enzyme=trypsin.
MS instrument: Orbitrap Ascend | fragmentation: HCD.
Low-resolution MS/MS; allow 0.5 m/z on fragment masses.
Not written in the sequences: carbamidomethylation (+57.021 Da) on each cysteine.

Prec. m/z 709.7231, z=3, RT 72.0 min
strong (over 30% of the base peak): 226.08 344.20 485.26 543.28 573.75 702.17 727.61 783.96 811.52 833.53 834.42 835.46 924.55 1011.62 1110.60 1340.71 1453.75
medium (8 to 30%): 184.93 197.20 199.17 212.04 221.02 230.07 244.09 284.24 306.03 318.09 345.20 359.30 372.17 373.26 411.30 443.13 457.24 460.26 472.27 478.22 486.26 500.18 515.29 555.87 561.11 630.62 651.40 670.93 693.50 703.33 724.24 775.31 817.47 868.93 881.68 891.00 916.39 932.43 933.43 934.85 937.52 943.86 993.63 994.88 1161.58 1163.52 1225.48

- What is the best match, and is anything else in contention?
  1. AATFGLILDDVSLTHLTFGK(+8.01) (prob. 99%)

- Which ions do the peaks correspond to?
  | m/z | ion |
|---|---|
| 212.04 | y2 |
| 226.08 | b3-H2O |
| 244.09 | b3 |
| 359.30 | y3 |
| 373.26 | b4-H2O |
| 460.26 | y4 |
| 485.26 | y13³⁺ |
| 543.28 | b6-H2O |
| 555.87 | y10²⁺ |
| 670.93 | y12²⁺ |
| 693.50 | y6-NH3 |
| 727.61 | y13²⁺ |
| 783.96 | y14²⁺ |
| 811.52 | y7 |
| 834.42 | b16²⁺ |
| 868.93 | y16²⁺ |
| 924.55 | y8 |
| 1011.62 | y9 |
| 1110.60 | y10 |
| 1340.71 | y12 |
| 1453.75 | y13 |